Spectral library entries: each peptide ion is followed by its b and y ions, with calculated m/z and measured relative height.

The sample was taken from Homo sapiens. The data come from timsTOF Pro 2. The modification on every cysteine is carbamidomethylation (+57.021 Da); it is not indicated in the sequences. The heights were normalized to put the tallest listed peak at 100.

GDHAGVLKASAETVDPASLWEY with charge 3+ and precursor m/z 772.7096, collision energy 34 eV
311.12 (39) [y2],
497.20 (67) [y3],
537.24 (57) [b6],
568.79 (88) [b12 2+],
610.29 (57) [y4],
619.31 (78) [b13 2+],
668.85 (48) [b14 2+],
697.32 (36) [y5],
726.36 (63) [b15 2+],
774.89 (72) [b16 2+],
810.40 (78) [b17 2+],
853.92 (57) [b18 2+],
865.41 (41) [y7],
910.46 (62) [b19 2+],
968.49 (49) [y18 2+],
980.44 (31) [y8],
1003.50 (59) [b20 2+],
1004.01 (100) [y19 2+],
1068.02 (69) [b21 2+],
1180.55 (35) [y10],
1237.62 (78) [b13],
1336.69 (38) [b14],
1451.71 (40) [b15]

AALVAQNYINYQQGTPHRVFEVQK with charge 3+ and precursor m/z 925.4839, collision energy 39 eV
256.17 (100) [b3],
275.17 (62) [y2],
355.23 (52) [b4],
374.24 (38) [y3],
426.27 (61) [b5],
554.33 (74) [b6],
570.32 (53) [y9 2+],
649.35 (53) [y11 2+],
650.35 (48) [y5],
668.37 (39) [b7],
713.38 (57) [y12 2+],
831.44 (34) [b8],
858.94 (70) [y14 2+],
915.97 (22) [y15 2+],
944.52 (27) [b9],
972.51 (96) [y16 2+],
1054.04 (32) [y17 2+],
1111.06 (53) [y18 2+],
1139.63 (31) [y9],
1175.09 (75) [y19 2+],
1210.61 (94) [y20 2+],
1221.63 (36) [b11],
1250.64 (64) [b22 2+],
1260.14 (27) [y21 2+],
1297.70 (43) [y11],
1314.67 (31) [b23 2+],
1352.20 (52) [y23 2+]

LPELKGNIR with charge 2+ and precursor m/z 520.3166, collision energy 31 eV
587.36 (100) [y5],
700.45 (98) [y6],
752.43 (85) [b7],
829.49 (92) [y7],
926.54 (97) [y8]

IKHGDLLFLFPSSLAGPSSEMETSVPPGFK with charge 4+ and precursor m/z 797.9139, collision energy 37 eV
242.19 (54) [b2],
351.20 (54) [y3],
448.26 (6) [y4],
462.77 (62) [b8 2+],
519.31 (61) [b9 2+],
545.31 (100) [y5],
551.29 (46) [b5],
592.84 (34) [b10 2+],
641.37 (6) [b11 2+],
644.38 (35) [y6],
664.38 (34) [b6],
684.89 (40) [b12 2+],
728.40 (37) [b13 2+],
731.41 (62) [y7],
746.85 (38) [y14 2+],
777.46 (24) [b7],
784.95 (48) [b14 2+],
820.46 (44) [b15 2+],
832.46 (64) [y8],
848.97 (48) [b16 2+],
910.94 (39) [y18 2+],
924.53 (22) [b8],
941.02 (39) [b18 2+],
961.50 (41) [y9],
984.53 (35) [b19 2+],
1002.98 (23) [y20 2+],
1037.61 (29) [b9],
1049.05 (52) [b20 2+],
1076.52 (31) [y21 2+],
1092.54 (33) [y10],
1114.57 (45) [b21 2+],
1184.68 (47) [b10],
1221.58 (8) [y11],
1229.62 (35) [b23 2+],
1368.77 (22) [b12],
1455.80 (11) [b13]

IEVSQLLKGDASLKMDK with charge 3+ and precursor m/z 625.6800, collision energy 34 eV
521.28 (50) [y4],
557.29 (47) [b5],
670.38 (43) [b6],
767.42 (45) [y14 2+],
792.43 (46) [y7],
816.95 (97) [y15 2+],
864.96 (36) [b16 2+],
881.47 (100) [y16 2+],
964.48 (43) [y9],
1083.60 (18) [b10],
1205.66 (40) [y11],
1613.89 (35) [b15]

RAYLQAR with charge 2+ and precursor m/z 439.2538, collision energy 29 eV
391.21 (39) [b3],
487.30 (64) [y4],
504.29 (51) [b4],
632.35 (48) [b5],
650.36 (38) [y5],
703.39 (100) [b6],
721.40 (47) [y6]

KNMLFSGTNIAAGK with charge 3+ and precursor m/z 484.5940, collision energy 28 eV
275.17 (25) [y3],
346.21 (45) [y4],
459.29 (8) [y5],
487.27 (60) [b4],
573.34 (50) [y6],
634.34 (21) [b5],
674.38 (42) [y7],
721.37 (29) [b6],
731.40 (60) [y8],
818.44 (100) [y9],
993.48 (70) [b9]

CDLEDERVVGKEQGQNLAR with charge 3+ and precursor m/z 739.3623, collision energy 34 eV
276.06 (44) [b2],
389.15 (41) [b3],
458.24 (58) [y8 2+],
459.68 (73) [b7 2+],
473.28 (56) [y4],
518.19 (60) [b4],
558.75 (78) [b9 2+],
601.34 (45) [y5],
633.22 (59) [b5],
649.86 (100) [y12 2+],
651.31 (87) [b11 2+],
658.36 (63) [y6],
715.83 (90) [b12 2+],
762.26 (51) [b6],
779.86 (56) [b13 2+],
786.42 (57) [y7],
792.43 (40) [y14 2+],
849.95 (51) [y15 2+],
914.47 (58) [y16 2+],
915.46 (54) [y8],
971.01 (80) [y17 2+],
1017.43 (68) [b8],
1021.48 (82) [b18 2+],
1028.52 (54) [y18 2+],
1043.56 (74) [y9],
1100.58 (49) [y10],
1116.50 (38) [b9],
1173.52 (65) [b10],
1430.66 (76) [b12]

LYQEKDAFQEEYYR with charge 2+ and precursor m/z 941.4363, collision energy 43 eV
501.25 (45) [y3],
630.29 (83) [y4],
662.35 (100) [b5],
759.33 (86) [y5],
777.38 (69) [b6],
1034.46 (38) [y7],
1220.52 (11) [y9],
1348.62 (24) [y10],
1477.66 (60) [y11]

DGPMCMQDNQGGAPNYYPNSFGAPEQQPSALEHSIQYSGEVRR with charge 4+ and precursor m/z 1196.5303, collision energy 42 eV
692.22 (60) [b6],
935.31 (58) [b8],
1156.07 (94) [y20 2+],
1220.10 (90) [y22 2+],
1442.70 (100) [y26 2+]

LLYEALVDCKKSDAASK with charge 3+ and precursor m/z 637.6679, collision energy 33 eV
234.14 (25) [y2],
305.18 (55) [y3],
376.22 (19) [y4],
491.25 (35) [y5],
497.75 (30) [y9 2+],
519.28 (20) [b4],
555.27 (38) [y10 2+],
578.28 (26) [y6],
590.32 (40) [b5],
604.80 (25) [y11 2+],
661.34 (40) [y12 2+],
696.86 (63) [y13 2+],
706.37 (33) [y7],
710.88 (49) [b12 2+],
761.38 (100) [y14 2+],
842.91 (54) [y15 2+],
899.46 (48) [y16 2+],
994.50 (20) [y9],
1109.53 (15) [y10],
1208.59 (14) [y11],
1321.68 (17) [y12]

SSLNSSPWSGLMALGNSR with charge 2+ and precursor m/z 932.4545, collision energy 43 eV
175.12 (9) [y1],
402.20 (63) [b4],
433.22 (80) [y4],
489.23 (47) [b5],
546.30 (71) [y5],
576.26 (51) [b6],
617.34 (58) [y6],
673.32 (87) [b7],
748.38 (100) [y7],
859.39 (77) [b8],
861.46 (53) [y8],
918.48 (71) [y9],
946.43 (96) [b9],
1005.51 (61) [y10],
1116.53 (9) [b11],
1247.57 (53) [b12],
1288.65 (54) [y12],
1318.61 (10) [b13],
1375.68 (62) [y13],
1462.71 (36) [y14]